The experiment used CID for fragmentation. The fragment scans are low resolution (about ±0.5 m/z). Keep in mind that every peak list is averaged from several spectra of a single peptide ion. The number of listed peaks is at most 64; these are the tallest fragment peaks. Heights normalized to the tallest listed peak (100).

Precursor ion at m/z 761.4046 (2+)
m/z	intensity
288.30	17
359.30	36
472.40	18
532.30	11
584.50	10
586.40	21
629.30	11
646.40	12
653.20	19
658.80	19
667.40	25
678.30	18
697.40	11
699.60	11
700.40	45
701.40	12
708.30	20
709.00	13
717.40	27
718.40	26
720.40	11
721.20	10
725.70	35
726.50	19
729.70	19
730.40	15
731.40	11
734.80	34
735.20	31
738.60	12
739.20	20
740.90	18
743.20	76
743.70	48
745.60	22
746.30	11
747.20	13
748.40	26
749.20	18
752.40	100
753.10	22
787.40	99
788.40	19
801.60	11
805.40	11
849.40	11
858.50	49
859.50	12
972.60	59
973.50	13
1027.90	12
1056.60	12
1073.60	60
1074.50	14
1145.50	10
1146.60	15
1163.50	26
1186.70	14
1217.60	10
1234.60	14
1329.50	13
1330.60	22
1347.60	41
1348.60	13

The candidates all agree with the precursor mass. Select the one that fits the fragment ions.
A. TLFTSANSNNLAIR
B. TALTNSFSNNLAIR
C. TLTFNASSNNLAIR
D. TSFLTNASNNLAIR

Option D.

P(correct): 99%
Annotation: {"288.30": "y2+", "359.30": "y3+", "472.40": "y4+", "532.30": "b5-H2O+", "586.40": "y5+", "646.40": "b6-H2O+", "667.40": "y12++", "700.40": "y6+", "701.40": "y6+ isotope", "717.40": "b7-H2O+", "735.20": "b7+", "752.40": "parent-H2O++", "787.40": "y7+", "788.40": "y7+ isotope", "805.40": "b8-NH3+", "858.50": "y8+", "859.50": "y8+ isotope", "972.60": "y9+", "973.50": "y9+ isotope", "1056.60": "y10-NH3+", "1073.60": "y10+", "1074.50": "y10+ isotope", "1145.50": "b11-H2O+", "1146.60": "b11-NH3+", "1163.50": "b11+", "1186.70": "y11+", "1217.60": "b12-NH3+", "1234.60": "b12+", "1330.60": "b13-NH3+", "1347.60": "b13+", "1348.60": "b13+ isotope"}